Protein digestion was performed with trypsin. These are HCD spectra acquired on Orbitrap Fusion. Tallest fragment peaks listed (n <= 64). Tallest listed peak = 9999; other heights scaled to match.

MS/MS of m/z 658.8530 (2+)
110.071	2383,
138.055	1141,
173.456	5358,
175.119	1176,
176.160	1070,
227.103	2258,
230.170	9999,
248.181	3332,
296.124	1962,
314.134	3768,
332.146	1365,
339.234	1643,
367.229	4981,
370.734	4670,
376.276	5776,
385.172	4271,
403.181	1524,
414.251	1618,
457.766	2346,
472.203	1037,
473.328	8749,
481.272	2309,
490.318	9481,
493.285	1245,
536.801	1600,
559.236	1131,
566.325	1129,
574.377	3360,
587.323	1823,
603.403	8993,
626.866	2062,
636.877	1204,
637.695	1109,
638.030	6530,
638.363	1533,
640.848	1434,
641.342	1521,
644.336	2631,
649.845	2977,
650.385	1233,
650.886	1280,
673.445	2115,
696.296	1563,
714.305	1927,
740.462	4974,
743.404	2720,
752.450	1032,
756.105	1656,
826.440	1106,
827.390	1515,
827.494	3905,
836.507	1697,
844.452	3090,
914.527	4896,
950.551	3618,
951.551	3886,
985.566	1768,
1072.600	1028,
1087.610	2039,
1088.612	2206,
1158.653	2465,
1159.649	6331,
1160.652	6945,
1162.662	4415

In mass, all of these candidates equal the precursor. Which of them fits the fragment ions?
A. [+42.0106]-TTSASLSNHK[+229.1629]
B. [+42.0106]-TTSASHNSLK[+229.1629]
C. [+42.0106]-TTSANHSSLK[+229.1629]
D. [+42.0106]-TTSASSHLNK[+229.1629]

D
Matched b and y ions stand at 12 for A, 13 for B, 10 for C and 17 for D.

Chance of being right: 99%
Marked peaks: Imm-H (110.07), b2-H2O (227.10), cleaved tag (230.17), b3-H2O (314.13), b3 (332.15), y1 (376.28), b4-H2O (385.17), b4 (403.18), y5++ (414.25), y6++ (457.77), b5-H2O (472.20), y2 (490.32), y7++ (493.29), y8++ (536.80), b6-H2O (559.24), y9++ (587.32), y3 (603.40), p-H2O++ (649.85), b7-H2O (696.30), b7 (714.31), y4 (740.46), b8 (827.39), y5 (827.49), y6 (914.53), y7 (985.57), y8 (1072.60)